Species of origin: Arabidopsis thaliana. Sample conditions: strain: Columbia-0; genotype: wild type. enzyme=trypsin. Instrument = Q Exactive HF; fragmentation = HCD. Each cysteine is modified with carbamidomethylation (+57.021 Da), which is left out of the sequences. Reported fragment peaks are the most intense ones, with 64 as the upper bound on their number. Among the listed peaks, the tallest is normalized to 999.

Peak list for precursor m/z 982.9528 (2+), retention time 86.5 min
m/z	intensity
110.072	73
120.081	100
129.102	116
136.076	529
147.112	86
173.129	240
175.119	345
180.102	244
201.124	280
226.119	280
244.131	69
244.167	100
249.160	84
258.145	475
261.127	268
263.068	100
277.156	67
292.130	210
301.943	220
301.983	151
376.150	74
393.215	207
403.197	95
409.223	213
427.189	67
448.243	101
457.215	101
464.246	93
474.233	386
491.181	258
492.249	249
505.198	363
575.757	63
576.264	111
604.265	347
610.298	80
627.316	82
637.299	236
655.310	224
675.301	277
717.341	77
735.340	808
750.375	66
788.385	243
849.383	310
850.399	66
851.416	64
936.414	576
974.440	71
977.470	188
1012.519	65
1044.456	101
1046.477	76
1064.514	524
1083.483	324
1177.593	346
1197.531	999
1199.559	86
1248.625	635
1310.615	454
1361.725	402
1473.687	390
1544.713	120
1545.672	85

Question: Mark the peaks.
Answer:
120.081: imm F
136.076: imm Y
173.129: a2
175.119: y1
201.124: b2
249.160: int. YI-CO
258.145: b3
277.156: int. YI
292.130: int. GYA
403.197: b4-H2O
409.223: y3
474.233: b5-H2O
492.249: b5
627.316: a6
637.299: b6-H2O
655.310: b6
717.341: y6-H2O
735.340: y6
750.375: b7-H2O
849.383: y7
936.414: y8
974.440: p-NH3++
1083.483: y9
1197.531: y10
1310.615: y11
1473.687: y12
1544.713: y13

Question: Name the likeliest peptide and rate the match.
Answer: SLGYAYINFSNPNDAYR, fairly confident
Likely also present: IM[+15.9949]DEVIAISSEEAIETAK (2+), giving y1 147.112, b2 261.127, y4 448.243, b4 505.198, b5 604.265, b7 788.385, y10 1064.514, y11 1177.593, y12 1248.625, y13 1361.725